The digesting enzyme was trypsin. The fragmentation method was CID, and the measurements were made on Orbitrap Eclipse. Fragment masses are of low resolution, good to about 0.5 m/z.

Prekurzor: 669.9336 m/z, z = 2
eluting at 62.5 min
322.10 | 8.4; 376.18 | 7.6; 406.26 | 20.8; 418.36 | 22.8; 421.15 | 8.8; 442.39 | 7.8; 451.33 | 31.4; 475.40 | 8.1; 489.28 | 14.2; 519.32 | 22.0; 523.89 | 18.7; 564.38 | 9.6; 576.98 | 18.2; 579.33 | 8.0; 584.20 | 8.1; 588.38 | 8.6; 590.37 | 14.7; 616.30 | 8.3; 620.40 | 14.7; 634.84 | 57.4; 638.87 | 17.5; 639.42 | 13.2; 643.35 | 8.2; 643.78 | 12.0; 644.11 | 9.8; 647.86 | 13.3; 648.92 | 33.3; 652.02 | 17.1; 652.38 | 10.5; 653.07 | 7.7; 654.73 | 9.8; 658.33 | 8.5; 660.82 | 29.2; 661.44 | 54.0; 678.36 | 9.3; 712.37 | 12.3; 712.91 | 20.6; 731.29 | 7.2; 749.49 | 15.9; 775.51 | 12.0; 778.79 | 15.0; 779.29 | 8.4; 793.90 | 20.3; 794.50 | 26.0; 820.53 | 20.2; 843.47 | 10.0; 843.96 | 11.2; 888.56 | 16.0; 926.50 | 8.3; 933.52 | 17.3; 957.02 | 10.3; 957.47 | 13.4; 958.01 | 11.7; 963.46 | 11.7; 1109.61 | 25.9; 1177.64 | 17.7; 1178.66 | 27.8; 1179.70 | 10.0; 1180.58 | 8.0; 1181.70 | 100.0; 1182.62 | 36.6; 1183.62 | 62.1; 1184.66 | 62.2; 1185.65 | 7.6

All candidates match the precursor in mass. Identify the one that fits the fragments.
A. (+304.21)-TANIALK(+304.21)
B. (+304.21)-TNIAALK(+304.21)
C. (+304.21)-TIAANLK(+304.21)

Answer: C
Ion types: b and y; matched: 6 for A, 6 for B and 12 for C.

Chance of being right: 0.99
Peak identities:
  451.33 y1
  660.82 precursor-H2O^2
  519.32 b2
  406.26 b1
  820.53 y5
  933.52 y6
  888.56 b6
  749.49 y4
  590.37 b3
  775.51 b5
  564.38 y2
  678.36 y3
  643.35 b4-H2O